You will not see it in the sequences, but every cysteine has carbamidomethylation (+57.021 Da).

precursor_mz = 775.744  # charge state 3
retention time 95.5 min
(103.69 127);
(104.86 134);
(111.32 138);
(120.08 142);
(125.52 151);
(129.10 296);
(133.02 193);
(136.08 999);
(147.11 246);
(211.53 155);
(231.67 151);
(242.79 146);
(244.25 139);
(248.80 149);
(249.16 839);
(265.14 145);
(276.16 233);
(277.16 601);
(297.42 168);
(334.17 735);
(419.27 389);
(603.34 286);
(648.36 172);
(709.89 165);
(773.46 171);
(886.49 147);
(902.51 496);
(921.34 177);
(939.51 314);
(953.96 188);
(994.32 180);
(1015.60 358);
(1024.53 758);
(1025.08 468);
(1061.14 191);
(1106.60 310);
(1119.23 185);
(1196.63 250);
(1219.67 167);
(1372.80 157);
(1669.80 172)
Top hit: LYGIQAFCKDLLEVADVLEK selected as M+1 (0.90)
Mods: only the fixed ones
Chemical formula: C106H170N24O32S
Share of listed intensity explained: 44%
Protein's organism: Homo sapiens
Measured neutral mass: 2324.210 Da (M+1 peak)
Residues the ladder does not order: L1-Y2, I4-A15, D16-L18
Interpreted peaks: {"y1": 147.11, "y2": 276.16, "y5": 603.34, "y18^2+": 1024.53, "b2": 277.16, "b3": 334.17, "y1-H2O": 129.10, "a2": 249.16, "imm. F": 120.08, "imm. Y": 136.08}

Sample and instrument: The sample derives from Homo sapiens. Digestion protease: trypsin. Peptide fragmentation: HCD.